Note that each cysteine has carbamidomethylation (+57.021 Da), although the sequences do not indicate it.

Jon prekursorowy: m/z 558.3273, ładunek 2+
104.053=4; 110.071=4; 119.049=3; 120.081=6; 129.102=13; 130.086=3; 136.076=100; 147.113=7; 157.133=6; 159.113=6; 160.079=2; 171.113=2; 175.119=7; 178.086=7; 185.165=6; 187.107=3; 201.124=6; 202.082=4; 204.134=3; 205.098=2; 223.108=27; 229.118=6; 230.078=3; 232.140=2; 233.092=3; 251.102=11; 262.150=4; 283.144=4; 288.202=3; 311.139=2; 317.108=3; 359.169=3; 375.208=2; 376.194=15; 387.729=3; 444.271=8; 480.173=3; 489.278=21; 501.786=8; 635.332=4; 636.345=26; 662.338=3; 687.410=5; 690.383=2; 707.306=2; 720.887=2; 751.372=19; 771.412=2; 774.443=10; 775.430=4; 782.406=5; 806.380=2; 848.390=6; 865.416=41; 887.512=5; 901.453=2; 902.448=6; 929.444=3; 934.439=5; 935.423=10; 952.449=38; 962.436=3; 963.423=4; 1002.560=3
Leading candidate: IDLSGKDVIR (90%)
Elemental formula: C48H86N14O16; Calculated monoisotopic mass: 1114.6346 Da; Precursor mass error: +4.9 ppm; Bonds covered: 6 of 9; Order not fixed by the main ion series: G5-V8
Peak assignments: {"y1": 175.119, "a2": 201.124, "b2": 229.118, "y2": 288.202, "y7++": 387.729, "y8++": 444.271, "y9++": 501.786, "y6": 687.410, "y7": 774.443, "y9": 1002.560}
Probably mixed in: YSNDFLNSR (2+), giving b2 251.102, y2 262.150, y3 376.194, b4 480.173, y4 489.278, y5 636.345, y6 751.372, y7 865.416, y8 952.449

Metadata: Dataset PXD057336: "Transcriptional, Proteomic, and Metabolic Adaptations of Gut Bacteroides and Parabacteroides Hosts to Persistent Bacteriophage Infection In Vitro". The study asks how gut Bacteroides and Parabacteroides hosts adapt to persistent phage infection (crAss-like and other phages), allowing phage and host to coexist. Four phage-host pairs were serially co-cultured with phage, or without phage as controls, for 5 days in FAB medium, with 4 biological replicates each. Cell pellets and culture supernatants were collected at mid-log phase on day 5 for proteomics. The enzyme used for digestion was trypsin. The mass spectrometer used was Orbitrap Exploris 480, with HCD as the fragmentation method.